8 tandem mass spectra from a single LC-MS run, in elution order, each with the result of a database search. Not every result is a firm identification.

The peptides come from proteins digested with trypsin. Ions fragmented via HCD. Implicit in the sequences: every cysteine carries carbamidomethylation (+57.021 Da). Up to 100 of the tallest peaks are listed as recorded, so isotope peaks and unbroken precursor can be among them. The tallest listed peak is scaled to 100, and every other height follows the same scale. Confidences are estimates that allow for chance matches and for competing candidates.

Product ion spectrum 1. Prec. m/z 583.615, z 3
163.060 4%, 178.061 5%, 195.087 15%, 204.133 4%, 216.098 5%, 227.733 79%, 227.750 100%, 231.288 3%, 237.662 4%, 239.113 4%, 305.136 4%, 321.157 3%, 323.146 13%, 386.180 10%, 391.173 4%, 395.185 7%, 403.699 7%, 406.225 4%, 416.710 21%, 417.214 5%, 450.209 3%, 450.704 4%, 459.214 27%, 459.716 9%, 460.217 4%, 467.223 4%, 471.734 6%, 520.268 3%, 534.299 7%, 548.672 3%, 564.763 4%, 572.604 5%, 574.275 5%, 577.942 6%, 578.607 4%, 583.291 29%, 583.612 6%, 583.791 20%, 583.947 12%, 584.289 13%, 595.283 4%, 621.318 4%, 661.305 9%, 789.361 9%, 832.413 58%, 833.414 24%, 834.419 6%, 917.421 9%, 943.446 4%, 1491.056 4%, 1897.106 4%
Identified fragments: 204.133: y2; 406.225: y4; 520.268: y5; 621.318: y6; 832.413: y8; 416.710: y8++; 195.087: b2; 323.146: b3; 574.275: b6; 661.305: b7; 789.361: b8; 395.185: b8++; 917.421: b9; 459.214: b9++; 564.763: b11++; 943.446: y9-NH3; 471.734: y9-H2O++; 305.136: b3-H2O; 386.180: b8-H2O++; 450.209: b9-H2O++; 450.704: b9-NH3++; 577.942: precursor-NH3+++; 583.612: precursor+++; 216.098: internal SQ; 467.223: internal PPGSQ; 595.283: internal PPGSQQ; 417.214: y8++ M+1; 459.716: b9++ M+1; 460.217: b9++ M+2; 583.947: precursor+++ M+1; 833.414: y8 M+1; 834.419: y8 M+2
First choice: GHQPPGSQQPNTNTTGK - 99%
Theoretical neutral mass: 1747.8238 Da

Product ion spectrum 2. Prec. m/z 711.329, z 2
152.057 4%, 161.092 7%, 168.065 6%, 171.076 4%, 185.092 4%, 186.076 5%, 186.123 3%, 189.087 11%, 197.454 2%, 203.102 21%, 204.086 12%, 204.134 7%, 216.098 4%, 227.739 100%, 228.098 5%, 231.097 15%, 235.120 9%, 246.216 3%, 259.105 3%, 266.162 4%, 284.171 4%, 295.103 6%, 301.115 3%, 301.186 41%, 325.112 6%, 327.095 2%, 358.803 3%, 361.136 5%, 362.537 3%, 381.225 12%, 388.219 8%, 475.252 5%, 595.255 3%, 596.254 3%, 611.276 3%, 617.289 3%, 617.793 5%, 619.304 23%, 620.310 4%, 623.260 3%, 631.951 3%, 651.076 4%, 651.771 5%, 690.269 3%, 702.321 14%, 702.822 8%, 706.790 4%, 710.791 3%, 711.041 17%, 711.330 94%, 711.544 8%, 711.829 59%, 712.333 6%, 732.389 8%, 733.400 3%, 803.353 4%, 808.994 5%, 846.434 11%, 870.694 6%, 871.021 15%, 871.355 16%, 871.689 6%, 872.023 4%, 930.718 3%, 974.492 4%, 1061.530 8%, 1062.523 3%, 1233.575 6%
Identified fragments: 204.134: y2; 301.186: y3; 388.219: y4; 475.252: y5; 619.304: y7; 732.389: y8; 846.434: y9; 974.492: y10; 1061.530: y11; 1233.575: y13; 617.289: y13++; 189.087: b2; 361.136: b4; 690.269: b7; 803.353: b8; 186.123: y2-H2O; 171.076: b2-H2O; 228.098: b3-H2O; 161.092: a2; 702.321: precursor-H2O++; 711.330: precursor++; 620.310: y7 M+1; 702.822: precursor-H2O++ M+1; 711.829: precursor++ M+1; 712.333: precursor++ M+2
First choice: STGDSQNLGSSSPGK - 99%
Theoretical neutral mass: 1420.6430 Da

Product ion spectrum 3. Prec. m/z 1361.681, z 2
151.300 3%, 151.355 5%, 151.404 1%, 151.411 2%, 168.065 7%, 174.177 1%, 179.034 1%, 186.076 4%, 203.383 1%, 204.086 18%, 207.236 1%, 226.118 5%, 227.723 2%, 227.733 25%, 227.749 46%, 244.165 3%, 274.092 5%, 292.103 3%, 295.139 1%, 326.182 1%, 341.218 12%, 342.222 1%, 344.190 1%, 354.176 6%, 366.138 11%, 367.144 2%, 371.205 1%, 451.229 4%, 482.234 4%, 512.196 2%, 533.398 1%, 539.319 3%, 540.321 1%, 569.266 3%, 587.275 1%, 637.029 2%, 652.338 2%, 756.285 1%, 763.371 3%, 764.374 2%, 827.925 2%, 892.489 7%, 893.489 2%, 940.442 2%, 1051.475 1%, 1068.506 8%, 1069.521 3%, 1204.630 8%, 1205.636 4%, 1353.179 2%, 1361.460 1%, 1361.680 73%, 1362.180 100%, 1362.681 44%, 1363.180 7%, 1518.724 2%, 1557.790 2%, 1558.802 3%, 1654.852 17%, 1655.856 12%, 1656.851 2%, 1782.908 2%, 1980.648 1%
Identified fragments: 244.165: y2; 341.218: y3; 539.319: y5; 892.489: y8; 1204.630: y11; 1557.790: y14; 1654.852: y15; 827.925: y15++; 1782.908: y16; 587.275: b7; 940.442: b10; 1068.506: b11; 1518.724: b15; 354.176: b5-H2O; 482.234: b6-H2O; 569.266: b7-H2O; 1051.475: b11-NH3; 1361.680: precursor++; 451.229: internal QQPP; 342.222: y3 M+1; 540.321: y5 M+1; 893.489: y8 M+1; 1205.636: y11 M+1; 1362.180: precursor++ M+1; 1362.681: precursor++ M+2; 1363.180: precursor++ M+3; 1558.802: y14 M+1; 1655.856: y15 M+1; 1656.851: y15 M+2
First choice: GSGVAQSPQQQPPQQPSQPQQPTPPK - 90%
Theoretical neutral mass: 2721.3471 Da

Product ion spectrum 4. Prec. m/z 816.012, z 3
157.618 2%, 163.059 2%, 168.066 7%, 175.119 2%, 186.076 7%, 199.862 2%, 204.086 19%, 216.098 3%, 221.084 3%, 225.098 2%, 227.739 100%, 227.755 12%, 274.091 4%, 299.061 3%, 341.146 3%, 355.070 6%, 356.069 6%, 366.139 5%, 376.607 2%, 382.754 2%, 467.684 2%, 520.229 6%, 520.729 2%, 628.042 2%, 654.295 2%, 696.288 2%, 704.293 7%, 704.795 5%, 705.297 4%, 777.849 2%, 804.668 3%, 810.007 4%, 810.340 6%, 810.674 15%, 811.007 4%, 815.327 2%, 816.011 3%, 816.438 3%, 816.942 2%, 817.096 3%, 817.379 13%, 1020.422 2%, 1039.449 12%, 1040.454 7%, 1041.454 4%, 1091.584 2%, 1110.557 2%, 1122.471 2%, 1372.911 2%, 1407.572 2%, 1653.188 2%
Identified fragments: 1039.449: y9; 520.229: y9++; 225.098: b2; 704.293: b7; 1407.572: b14; 810.007: precursor-H2O+++; 816.011: precursor+++; 520.729: y9++ M+1; 705.297: b7 M+1; 810.340: precursor-H2O+++ M+1; 810.674: precursor-H2O+++ M+2; 811.007: precursor-H2O+++ M+3; 1040.454: y9 M+1; 1041.454: y9 M+2
First choice: HSGFSTSDNSTANTPQDYSGNMK - 60%

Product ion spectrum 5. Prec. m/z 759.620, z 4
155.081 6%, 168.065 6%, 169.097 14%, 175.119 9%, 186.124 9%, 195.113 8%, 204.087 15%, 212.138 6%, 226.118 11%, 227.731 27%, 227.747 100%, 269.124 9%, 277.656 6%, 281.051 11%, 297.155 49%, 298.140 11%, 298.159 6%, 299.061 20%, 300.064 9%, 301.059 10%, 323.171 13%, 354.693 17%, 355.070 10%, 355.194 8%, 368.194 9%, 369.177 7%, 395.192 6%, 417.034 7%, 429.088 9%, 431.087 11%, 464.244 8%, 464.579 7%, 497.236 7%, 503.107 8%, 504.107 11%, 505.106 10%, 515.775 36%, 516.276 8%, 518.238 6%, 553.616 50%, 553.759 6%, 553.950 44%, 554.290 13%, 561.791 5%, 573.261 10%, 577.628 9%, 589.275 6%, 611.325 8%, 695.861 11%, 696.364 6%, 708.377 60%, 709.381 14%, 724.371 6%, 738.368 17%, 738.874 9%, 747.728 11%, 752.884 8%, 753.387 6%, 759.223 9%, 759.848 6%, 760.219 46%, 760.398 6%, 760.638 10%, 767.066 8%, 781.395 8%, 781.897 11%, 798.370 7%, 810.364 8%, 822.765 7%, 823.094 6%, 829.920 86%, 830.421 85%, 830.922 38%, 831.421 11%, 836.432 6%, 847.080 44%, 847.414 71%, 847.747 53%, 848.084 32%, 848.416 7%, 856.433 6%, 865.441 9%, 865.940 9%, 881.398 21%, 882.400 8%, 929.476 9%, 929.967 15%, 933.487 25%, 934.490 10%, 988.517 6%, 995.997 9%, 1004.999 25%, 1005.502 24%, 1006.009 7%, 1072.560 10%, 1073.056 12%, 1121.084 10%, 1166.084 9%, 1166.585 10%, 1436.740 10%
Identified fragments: 175.119: y1; 695.861: y13++; 464.244: y13+++; 724.371: y14++; 752.884: y15++; 781.395: y16++; 829.920: y17++; 553.616: y17+++; 865.441: y18++; 929.476: y20++; 847.080: y27+++; 298.140: b3; 369.177: b4; 497.236: b5; 561.791: y10-NH3++; 856.433: y18-H2O++; 226.118: internal APG; 269.124: internal PGGG; 297.155: internal PAQ; 323.171: internal QPP; 368.194: internal APAQ; 395.192: internal PPAE; 298.159: internal PAQ M+1; 464.579: y13+++ M+1; 553.950: y17+++ M+1; 554.290: y17+++ M+2; 696.364: y13++ M+1; 753.387: y15++ M+1; 781.897: y16++ M+1; 830.421: y17++ M+1; 830.922: y17++ M+2; 831.421: y17++ M+3; 847.414: y27+++ M+1; 847.747: y27+++ M+2; 848.084: y27+++ M+3; 865.940: y18++ M+1
First choice: (ac)-SAPAQPPAEGTEGAAPGGGPPGPPPNTTSNRR - 99%
Theoretical neutral mass: 3034.4493 Da

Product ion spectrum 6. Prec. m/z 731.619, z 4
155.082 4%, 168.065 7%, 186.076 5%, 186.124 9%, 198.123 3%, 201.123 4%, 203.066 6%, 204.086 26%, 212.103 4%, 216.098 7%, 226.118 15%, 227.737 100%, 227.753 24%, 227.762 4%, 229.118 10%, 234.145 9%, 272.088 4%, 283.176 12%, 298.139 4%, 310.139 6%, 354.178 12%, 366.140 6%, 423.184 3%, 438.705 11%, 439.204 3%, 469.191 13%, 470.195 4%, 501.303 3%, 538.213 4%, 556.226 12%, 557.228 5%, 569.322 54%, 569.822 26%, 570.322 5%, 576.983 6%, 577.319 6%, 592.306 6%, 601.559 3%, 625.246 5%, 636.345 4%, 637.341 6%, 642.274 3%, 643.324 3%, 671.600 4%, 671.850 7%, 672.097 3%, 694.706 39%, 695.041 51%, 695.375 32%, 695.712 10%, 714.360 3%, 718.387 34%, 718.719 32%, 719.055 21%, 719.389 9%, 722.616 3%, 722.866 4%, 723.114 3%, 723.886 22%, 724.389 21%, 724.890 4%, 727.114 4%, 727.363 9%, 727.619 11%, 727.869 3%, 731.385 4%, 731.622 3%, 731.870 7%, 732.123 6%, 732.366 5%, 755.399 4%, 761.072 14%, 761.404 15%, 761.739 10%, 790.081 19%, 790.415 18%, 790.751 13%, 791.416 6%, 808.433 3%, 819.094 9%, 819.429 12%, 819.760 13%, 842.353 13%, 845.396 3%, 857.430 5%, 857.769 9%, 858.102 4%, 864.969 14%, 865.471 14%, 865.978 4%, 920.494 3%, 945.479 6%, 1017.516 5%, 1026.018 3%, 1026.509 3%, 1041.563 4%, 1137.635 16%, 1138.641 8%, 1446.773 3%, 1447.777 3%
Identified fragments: 234.145: y2; 501.303: y5; 1137.635: y11; 569.322: y11++; 1446.773: y14; 723.886: y14++; 864.969: y17++; 576.983: y17+++; 1041.563: y20++; 694.706: y20+++; 718.387: y21+++; 761.072: y22+++; 790.081: y23+++; 819.094: y24+++; 857.430: y25+++; 643.324: y25++++; 671.600: y26++++; 469.191: b4; 556.226: b5; 842.353: b8; 920.494: y18-NH3++; 538.213: b5-H2O; 625.246: b6-H2O; 727.114: precursor-H2O++++; 727.363: precursor-NH3++++; 731.622: precursor++++; 155.082: internal PG; 186.124: internal GK; 198.123: internal PQ-CO; 201.123: internal LS; 203.066: internal DS; 216.098: internal SQ; 226.118: internal PQ; 229.118: internal LD; 283.176: internal PGK; 310.139: internal PPD; 354.178: internal PQQ; 592.306: internal PGKPPD; 636.345: internal PQQPGK; 637.341: internal PGRPTQ; 470.195: b4 M+1; 557.228: b5 M+1; 569.822: y11++ M+1; 570.322: y11++ M+2; 577.319: y17+++ M+1; 671.850: y26++++ M+1; 672.097: y26++++ M+2; 695.041: y20+++ M+1; 695.375: y20+++ M+2; 695.712: y20+++ M+3; 718.719: y21+++ M+1; 719.055: y21+++ M+2; 719.389: y21+++ M+3; 724.389: y14++ M+1; 724.890: y14++ M+2; 727.619: precursor-NH3++++ M+1; 727.869: precursor-NH3++++ M+2; 731.870: precursor++++ M+1; 732.123: precursor++++ M+2; 761.404: y22+++ M+1; 761.739: y22+++ M+2; 790.415: y23+++ M+1; 790.751: y23+++ M+2; 819.429: y24+++ M+1; 819.760: y24+++ M+2; 857.769: y25+++ M+1; 858.102: y25+++ M+2; 865.471: y17++ M+1; 865.978: y17++ M+2; 1138.641: y11 M+1; 1447.777: y14 M+1
First choice: (pyro)-QELDSSQAPQQPGKPPDPGRPTQPGLSK - 90%
Theoretical neutral mass: 2922.4472 Da

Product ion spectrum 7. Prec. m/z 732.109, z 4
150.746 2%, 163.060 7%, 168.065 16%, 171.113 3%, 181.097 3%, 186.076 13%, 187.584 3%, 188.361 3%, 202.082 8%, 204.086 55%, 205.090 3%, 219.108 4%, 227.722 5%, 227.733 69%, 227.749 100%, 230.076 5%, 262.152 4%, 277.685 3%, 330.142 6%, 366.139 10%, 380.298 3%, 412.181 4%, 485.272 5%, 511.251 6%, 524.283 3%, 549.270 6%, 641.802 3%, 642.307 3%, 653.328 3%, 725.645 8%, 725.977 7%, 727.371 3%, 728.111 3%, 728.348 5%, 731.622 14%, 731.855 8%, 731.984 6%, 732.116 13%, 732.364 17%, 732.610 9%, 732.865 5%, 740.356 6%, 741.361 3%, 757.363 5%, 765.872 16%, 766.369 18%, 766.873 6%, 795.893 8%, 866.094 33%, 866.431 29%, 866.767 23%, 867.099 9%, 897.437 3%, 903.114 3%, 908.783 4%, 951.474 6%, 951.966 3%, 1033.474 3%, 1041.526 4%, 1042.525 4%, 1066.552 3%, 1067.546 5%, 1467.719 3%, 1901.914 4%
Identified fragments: 549.270: y5; 757.363: y7; 1041.526: y10; 765.872: y15++; 866.094: y26+++; 908.783: y27+++; 202.082: b2; 330.142: b3; 641.802: b13++; 485.272: y5-CH4SO; 642.307: b13++ M+1; 766.369: y15++ M+1; 766.873: y15++ M+2; 866.431: y26+++ M+1; 866.767: y26+++ M+2; 867.099: y26+++ M+3; 1042.525: y10 M+1
First choice: SNQPSSAVHSSTVIPTGAYGQVAHPM(ox)ASK - 90%
Theoretical neutral mass: 2924.4087 Da

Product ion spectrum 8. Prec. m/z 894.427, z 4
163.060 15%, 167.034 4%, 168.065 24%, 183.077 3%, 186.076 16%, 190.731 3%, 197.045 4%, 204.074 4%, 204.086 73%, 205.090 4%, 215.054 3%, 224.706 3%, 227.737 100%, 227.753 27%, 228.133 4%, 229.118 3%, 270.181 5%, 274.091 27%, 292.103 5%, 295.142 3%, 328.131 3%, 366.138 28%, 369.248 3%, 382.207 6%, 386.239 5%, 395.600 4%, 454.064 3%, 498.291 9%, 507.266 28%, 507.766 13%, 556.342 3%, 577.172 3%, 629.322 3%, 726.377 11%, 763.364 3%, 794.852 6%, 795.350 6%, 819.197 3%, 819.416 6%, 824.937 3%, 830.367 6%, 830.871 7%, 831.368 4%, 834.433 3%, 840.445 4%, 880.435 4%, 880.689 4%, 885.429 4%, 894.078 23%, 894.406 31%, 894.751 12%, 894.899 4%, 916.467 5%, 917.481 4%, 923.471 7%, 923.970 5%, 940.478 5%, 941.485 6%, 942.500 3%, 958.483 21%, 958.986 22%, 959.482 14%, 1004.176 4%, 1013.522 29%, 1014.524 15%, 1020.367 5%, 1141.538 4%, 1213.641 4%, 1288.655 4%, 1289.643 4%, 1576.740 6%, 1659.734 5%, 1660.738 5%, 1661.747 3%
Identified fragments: 386.239: y4; 819.416: y9; 916.467: y10; 1013.522: y11; 507.266: y11++; 958.483: y21++; 270.181: b3; 369.248: b4; 498.291: b5; 840.445: b9; 941.485: b10; 1659.734: b18; 228.133: y5-H2O++; 923.471: b10-H2O; 507.766: y11++ M+1; 958.986: y21++ M+1; 959.482: y21++ M+2; 1014.524: y11 M+1; 1660.738: b18 M+1; 1661.747: b18 M+2
First choice: VGIVEPSSATSGDSDDAAPSGSSVLSSTPPSASTSPAAK - 90%
Theoretical neutral mass: 3573.6806 Da